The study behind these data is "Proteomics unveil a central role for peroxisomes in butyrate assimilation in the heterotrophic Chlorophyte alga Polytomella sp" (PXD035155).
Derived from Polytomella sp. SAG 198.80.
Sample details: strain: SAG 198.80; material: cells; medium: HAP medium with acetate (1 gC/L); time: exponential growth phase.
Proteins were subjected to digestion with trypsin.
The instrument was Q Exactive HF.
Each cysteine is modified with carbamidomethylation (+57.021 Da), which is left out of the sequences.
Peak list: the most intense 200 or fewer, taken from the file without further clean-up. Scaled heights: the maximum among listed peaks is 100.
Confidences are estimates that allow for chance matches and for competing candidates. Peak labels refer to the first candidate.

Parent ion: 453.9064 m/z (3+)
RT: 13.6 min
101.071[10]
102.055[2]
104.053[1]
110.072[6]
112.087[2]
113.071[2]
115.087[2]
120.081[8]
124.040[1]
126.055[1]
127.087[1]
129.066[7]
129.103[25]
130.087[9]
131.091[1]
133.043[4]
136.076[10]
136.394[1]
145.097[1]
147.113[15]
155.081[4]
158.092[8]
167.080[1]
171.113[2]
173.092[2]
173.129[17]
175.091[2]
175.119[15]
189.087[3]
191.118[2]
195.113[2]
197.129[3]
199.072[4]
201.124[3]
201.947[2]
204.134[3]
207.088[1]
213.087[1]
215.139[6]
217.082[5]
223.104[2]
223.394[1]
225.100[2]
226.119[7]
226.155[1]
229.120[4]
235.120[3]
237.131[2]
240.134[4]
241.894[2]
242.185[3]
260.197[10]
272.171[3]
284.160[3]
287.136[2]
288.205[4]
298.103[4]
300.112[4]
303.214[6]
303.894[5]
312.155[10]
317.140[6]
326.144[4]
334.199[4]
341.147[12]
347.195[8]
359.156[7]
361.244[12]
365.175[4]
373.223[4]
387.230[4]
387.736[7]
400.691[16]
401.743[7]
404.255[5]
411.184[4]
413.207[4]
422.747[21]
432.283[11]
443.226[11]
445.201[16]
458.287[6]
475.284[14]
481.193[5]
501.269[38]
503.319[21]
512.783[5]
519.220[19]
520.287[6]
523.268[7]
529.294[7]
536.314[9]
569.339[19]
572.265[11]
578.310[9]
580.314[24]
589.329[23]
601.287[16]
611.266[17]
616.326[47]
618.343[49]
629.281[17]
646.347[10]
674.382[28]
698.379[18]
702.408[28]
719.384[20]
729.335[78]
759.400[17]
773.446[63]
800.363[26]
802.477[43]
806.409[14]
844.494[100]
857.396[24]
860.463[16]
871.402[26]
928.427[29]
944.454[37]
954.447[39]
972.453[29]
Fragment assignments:
| m/z | ion |
|---|---|
| 147.113 | y1 |
| 260.197 | y2 |
| 361.244 | y3 |
| 432.283 | y4 |
| 503.319 | y5 |
| 618.343 | y6 |
| 536.314 | y10++ |
| 616.326 | y11++ |
| 129.066 | b2 |
| 445.201 | b4 |
| 223.104 | b4++ |
| 629.281 | b6 |
| 857.396 | b8 |
| 928.427 | b9 |
| 129.103 | y1-H2O |
| 130.087 | y1-NH3 |
| 242.185 | y2-H2O |
| 611.266 | b6-H2O |
| 101.071 | a2 |
| 601.287 | a6 |
| 359.156 | internal DAAT |
| 112.087 | immonium R-NH3 |
| 133.043 | immonium C(cam) |
| 131.091 | y1-NH3 13C |
Ranked matches:
* GACRPSLDAATLK, 0.99
Error: -0.2 ppm
Observed mass: 1358.697 Da